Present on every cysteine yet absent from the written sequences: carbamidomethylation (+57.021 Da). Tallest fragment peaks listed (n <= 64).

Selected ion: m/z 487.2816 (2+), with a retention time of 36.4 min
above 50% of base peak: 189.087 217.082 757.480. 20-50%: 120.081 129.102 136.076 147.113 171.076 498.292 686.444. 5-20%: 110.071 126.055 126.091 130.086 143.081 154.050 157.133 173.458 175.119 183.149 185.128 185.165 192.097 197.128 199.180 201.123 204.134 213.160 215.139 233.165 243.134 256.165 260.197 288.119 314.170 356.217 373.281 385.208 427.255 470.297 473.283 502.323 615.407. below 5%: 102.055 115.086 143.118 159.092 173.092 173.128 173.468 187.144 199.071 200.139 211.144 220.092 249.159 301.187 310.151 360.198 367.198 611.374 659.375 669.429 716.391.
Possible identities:
- SEAALELIK, probability 0.95
PTMs: none; Theoretical neutral mass: 972.5492 Da; Precursor error: -0.5 ppm; Share of listed intensity explained: 61%; Backbone bonds with an ion: 7 of 8; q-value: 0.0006; Order not shown by the fragments: S1-E2
Assignments:
y(1)	147.113
y(2)	260.197
y(3)	373.281
y(4)	502.323
y(5)	615.407
y(6)	686.444
y(7)	757.480
b(2)	217.082
b(3)	288.119
y(1)-H2O	129.102
y(1)-NH3	130.086
b(2)-H2O	199.071
a(2)	189.087
int. AA-CO	115.086
int. AA	143.081
int. AL-CO	157.133
int. AL	185.128
int. LE-CO	215.139
int. LE	243.134
int. AAL	256.165
int. ALE	314.170
int. LEL	356.217
int. EAAL	385.208
int. ALEL	427.255
immonium E	102.055

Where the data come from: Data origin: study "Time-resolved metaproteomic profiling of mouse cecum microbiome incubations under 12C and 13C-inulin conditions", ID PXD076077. The enzyme used for digestion was trypsin. Recorded with HCD fragmentation (instrument: Orbitrap Fusion).